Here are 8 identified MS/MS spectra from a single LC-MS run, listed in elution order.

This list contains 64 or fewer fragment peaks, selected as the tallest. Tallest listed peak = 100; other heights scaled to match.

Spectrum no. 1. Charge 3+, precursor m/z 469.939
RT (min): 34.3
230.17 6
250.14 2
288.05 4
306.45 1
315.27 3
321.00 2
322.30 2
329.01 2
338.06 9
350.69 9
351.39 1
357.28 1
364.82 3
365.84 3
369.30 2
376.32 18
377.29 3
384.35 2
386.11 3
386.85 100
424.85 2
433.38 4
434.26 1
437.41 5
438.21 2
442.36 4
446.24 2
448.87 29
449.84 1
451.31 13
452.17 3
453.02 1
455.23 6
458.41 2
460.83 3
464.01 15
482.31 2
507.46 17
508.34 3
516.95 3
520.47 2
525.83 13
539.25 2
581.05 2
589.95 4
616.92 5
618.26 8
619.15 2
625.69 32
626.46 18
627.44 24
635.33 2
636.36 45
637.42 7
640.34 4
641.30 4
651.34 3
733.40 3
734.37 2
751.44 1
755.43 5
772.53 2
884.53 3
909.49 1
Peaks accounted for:
386.85	b(5)++
636.36	y(3)
376.32	y(1)
507.46	y(2)
464.01	prec-H2O+++
451.31	b(6)++
637.42	y(3) 13C
455.23	y(6)++
516.95	b(7)++
377.29	y(1) 13C
508.34	y(2) 13C
315.27	a(1)
Plausible peptides: {"[+229.1629]-IRGTDEMK[+229.1629]": 0.99}
Elemental formula: C54[13C]8H108N14[15N]2O18S
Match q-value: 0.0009

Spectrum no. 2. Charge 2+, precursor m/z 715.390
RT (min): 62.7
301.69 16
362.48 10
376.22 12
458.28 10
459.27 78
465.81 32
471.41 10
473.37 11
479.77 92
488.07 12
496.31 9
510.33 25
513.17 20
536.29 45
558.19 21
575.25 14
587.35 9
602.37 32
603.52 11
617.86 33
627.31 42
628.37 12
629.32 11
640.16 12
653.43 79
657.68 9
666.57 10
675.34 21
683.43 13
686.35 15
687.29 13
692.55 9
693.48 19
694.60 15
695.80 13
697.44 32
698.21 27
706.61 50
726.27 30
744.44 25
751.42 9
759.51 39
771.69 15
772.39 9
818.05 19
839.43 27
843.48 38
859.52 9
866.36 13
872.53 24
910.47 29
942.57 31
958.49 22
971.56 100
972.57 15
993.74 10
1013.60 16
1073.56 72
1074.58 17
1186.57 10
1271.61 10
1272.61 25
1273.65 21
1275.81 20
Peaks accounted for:
971.56	y(8)
459.27	b(3)
706.61	prec-H2O++
843.48	b(6)
942.57	b(7)
744.44	b(5)
872.53	y(7)
1013.60	b(8)
686.35	y(6)
972.57	y(8) 13C
587.35	y(5)
Plausible peptides: {"[+229.1629]-GGDVWVVAQNR": 0.99}
Elemental formula: C60[13C]4H101N18[15N]O18
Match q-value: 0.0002
Protein: GTP-binding protein 10 (GTPBP10, A4D1E9)
Location: 42-52

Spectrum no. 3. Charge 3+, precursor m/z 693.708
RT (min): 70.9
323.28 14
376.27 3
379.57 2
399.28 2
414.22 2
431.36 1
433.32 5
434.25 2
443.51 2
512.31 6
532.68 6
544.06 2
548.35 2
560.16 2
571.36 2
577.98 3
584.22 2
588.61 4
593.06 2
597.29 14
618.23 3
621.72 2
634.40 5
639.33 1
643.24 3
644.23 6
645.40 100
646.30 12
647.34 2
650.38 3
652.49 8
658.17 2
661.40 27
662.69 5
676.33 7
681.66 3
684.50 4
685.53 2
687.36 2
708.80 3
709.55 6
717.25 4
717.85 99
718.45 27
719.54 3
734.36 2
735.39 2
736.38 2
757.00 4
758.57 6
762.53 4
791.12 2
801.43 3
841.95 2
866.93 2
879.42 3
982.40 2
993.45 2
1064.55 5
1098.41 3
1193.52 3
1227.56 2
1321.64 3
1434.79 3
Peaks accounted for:
645.40	y(4)
717.85	b(12)++
661.40	b(11)++
597.29	b(10)++
323.28	y(4)++
646.30	y(4) 13C
652.49	b(11)-H2O++
758.57	y(5)
634.40	b(4)
1064.55	b(9)
433.32	y(2)
376.27	y(1)
1434.79	b(12)
879.42	b(7)
1321.64	b(11)
1193.52	b(10)
735.39	b(5)
544.06	y(8)++
548.35	y(3)
434.25	y(2) 13C
Plausible peptides: {"[+229.1629]-IAGYTGSNAEQIPDGK[+229.1629]": 0.99}
Elemental formula: C85[13C]8H149N21[15N]2O30
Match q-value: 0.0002
Protein: Membrane-associated guanylate kinase, WW and PDZ domain-containing protein 3 (MAGI3, Q5TCQ9)
Location: 1316-1331

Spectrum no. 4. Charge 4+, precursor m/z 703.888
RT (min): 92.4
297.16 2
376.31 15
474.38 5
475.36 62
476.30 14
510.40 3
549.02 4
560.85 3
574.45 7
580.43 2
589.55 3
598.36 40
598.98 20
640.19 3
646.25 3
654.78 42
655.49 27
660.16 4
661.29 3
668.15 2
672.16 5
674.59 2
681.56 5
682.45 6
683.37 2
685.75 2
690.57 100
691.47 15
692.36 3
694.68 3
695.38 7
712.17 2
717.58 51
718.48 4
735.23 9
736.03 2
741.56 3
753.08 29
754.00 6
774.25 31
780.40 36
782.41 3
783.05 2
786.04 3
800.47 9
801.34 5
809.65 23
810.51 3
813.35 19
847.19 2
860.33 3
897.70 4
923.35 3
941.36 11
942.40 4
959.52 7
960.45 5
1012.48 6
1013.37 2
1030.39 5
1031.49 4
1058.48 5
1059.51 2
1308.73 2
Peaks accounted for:
690.57	b(12)++
475.36	y(2)
717.58	y(12)++
598.36	b(10)++
753.08	y(13)++
809.65	y(14)++
376.31	y(1)
476.30	y(2) 13C
800.47	b(6)
574.45	y(3)
801.34	b(6) 13C
1308.73	b(11)
847.19	b(15)++
Plausible peptides: {"[+229.1629]-GLDPSTPAQVIAPSETPSSSSVVK[+229.1629]": 0.99}
Elemental formula: C117[13C]8H208N28[15N]2O42
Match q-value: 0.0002
Protein: Phosphatidate phosphatase LPIN1 (LPIN1, Q14693)
Location: 130-153

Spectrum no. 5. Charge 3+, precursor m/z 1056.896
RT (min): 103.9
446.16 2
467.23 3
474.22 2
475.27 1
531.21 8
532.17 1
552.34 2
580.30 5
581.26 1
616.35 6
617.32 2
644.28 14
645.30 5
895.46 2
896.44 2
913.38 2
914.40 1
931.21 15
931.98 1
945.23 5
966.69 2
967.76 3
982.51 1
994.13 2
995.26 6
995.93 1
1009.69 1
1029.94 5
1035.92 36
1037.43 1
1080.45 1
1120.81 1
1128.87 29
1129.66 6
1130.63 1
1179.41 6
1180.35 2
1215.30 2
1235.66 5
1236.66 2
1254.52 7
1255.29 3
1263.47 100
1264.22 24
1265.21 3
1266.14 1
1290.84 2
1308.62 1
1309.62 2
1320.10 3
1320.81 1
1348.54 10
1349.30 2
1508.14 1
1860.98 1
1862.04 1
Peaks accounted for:
1263.47	y(20)++
1128.87	y(17)++
931.21	y(12)++
644.28	b(5)
1348.54	y(22)++
531.21	b(4)
995.26	y(14)++
1179.41	y(18)++
616.35	a(5)
645.30	b(5) 13C
1235.66	y(8)
945.23	y(23)+++
967.76	b(17)++
1320.10	y(21)++
994.13	y(24)+++
895.46	b(8)-H2O
474.22	b(3)
913.38	b(8)
1236.66	y(8) 13C
532.17	b(4) 13C
1308.62	b(13)
914.40	b(8) 13C
Plausible peptides: {"[+42.0106]-M[+15.9949]FHGIPATPGIGAPGNK[+229.1629]PELYEEVK[+229.1629]": 0.99}
Elemental formula: C139[13C]8H228N32[15N]2O41S
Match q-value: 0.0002
Protein: Vacuolar protein sorting-associated protein 28 homolog (VPS28, Q9UK41)
Location: 1-25

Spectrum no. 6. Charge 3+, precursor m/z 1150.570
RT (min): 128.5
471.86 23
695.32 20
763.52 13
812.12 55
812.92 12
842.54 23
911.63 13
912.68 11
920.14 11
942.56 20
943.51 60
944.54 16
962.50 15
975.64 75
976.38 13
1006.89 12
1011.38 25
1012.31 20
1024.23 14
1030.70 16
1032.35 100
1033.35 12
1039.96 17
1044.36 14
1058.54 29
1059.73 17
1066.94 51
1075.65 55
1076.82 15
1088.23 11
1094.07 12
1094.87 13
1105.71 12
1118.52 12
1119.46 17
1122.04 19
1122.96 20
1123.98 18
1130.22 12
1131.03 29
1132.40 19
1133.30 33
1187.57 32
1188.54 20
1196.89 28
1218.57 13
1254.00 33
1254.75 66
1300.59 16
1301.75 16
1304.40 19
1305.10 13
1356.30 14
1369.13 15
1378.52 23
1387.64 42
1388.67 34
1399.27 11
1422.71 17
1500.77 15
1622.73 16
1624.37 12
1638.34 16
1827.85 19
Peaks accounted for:
1032.35	b(15)++
975.64	b(14)++
1254.75	y(19)++
943.51	y(6)
1075.65	b(16)++
812.12	b(11)++
1387.64	y(10)
1388.67	y(10) 13C
1254.00	b(19)++
1187.57	y(8)
1058.54	y(7)
1196.89	b(18)++
842.54	y(5)
471.86	b(6)++
1188.54	y(8) 13C
942.56	b(6)
695.32	y(4)
1132.40	b(17)++
1827.85	y(14)
1059.73	y(7) 13C
944.54	y(6) 13C
1300.59	y(9)
1301.75	y(9) 13C
1622.73	b(11)
1369.13	b(21)-H2O++
1500.77	y(11)
1305.10	b(20)++
911.63	b(13)++
1218.57	b(8)
1105.71	b(7)
Plausible peptides: {"[+229.1629]-QRELADYLC[+57.0215]EDAQQLSLEDTFSTMK[+229.1629]": 0.99}
Elemental formula: C142[13C]8H239N35[15N]2O51S2
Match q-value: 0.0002
Protein: Inverted formin-2 (INF2, Q27J81)
Location: 890-914

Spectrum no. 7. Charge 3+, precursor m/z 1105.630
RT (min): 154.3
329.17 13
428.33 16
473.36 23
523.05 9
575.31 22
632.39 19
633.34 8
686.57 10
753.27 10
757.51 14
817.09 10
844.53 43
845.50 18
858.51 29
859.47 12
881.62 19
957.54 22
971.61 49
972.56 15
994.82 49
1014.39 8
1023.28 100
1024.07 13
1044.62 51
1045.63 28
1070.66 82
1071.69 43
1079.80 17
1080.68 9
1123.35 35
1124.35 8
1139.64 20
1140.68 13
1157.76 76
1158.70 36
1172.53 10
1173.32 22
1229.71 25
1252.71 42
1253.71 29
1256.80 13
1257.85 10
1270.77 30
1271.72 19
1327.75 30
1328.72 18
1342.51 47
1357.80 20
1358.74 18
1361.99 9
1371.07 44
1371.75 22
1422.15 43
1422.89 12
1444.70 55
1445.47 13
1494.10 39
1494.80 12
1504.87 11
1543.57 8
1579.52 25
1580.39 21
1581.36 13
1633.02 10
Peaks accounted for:
1023.28	y(17)++
1070.66	b(8)
1157.76	y(9)
1444.70	y(25)++
1044.62	y(8)
994.82	y(16)++
971.61	b(7)
1342.51	y(23)++
1371.07	y(24)++
1422.15	b(25)++
1071.69	b(8) 13C
844.53	y(6)
1252.71	b(10)-H2O
1494.10	y(26)++
1158.70	y(9) 13C
1123.35	y(19)++
1270.77	b(10)
1327.75	b(11)
858.51	b(6)
1253.71	b(10)-H2O 13C
1045.63	y(8) 13C
473.36	y(2)
575.31	b(3)
957.54	y(7)
1139.64	b(9)-H2O or y(9)-H2O
1357.80	y(11)
632.39	b(4)
1271.72	b(10) 13C
881.62	y(14)++
845.50	y(6) 13C
1328.72	b(11) 13C
1358.74	y(11) 13C
1079.80	y(18)++ or b(18)++
428.33	b(2)
972.56	b(7) 13C
757.51	y(5)
1256.80	y(10)
329.17	b(1)
859.47	b(6) 13C
1504.87	y(12)
817.09	y(13)++
686.57	y(4)
753.27	y(12)++
1257.85	y(10) 13C
1172.53	y(20)++
1633.02	y(13)
523.05	y(8)++
1361.99	y(24)-H2O++
633.34	b(4) 13C
Plausible peptides: {"[+229.1629]-VVFGPELVSLGPEEQFTVLSLSAGRPK[+229.1629]": 0.99}
Elemental formula: C147[13C]8H250N34[15N]2O43
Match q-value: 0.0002
Protein: Major vault protein (MVP, Q14764)
Location: 480-506

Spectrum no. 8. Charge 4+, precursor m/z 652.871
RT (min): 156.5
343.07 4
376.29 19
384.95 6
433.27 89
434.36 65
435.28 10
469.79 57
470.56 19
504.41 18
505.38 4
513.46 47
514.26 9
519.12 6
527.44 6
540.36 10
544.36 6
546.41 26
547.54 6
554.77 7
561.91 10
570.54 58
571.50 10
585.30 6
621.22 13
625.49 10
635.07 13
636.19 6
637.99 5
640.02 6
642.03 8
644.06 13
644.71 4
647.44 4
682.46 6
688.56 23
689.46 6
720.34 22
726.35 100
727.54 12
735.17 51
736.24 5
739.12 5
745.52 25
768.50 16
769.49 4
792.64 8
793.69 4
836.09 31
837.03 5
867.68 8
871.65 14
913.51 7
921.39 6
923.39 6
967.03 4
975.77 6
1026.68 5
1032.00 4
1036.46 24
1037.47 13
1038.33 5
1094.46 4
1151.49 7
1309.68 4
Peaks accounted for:
433.27	y(2)
469.79	b(7)++
735.17	y(11)++
513.46	b(8)++
836.09	y(13)++
546.41	y(3)
376.29	y(1)
768.50	b(5)
871.65	y(14)++
867.68	b(6)
792.64	y(12)++
975.77	b(16)++
527.44	b(3)
547.54	y(3) 13C
769.49	b(5) 13C
1032.00	b(17)++
343.07	b(1)
Plausible peptides: {"[+229.1629]-LIAQIVASDPDFYSEAILGK[+229.1629]": 0.99}
Elemental formula: C115[13C]8H196N24[15N]2O35
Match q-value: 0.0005
Protein: Ubiquitin thioesterase OTU1 (YOD1, Q5VVQ6)
Location: 185-204

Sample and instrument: The sample is from Homo sapiens. Sample details: fraction: 2. Cleaved with trypsin. Acquisition: CID on Orbitrap Fusion Lumos. Fragment m/z values are accurate only to about 0.5.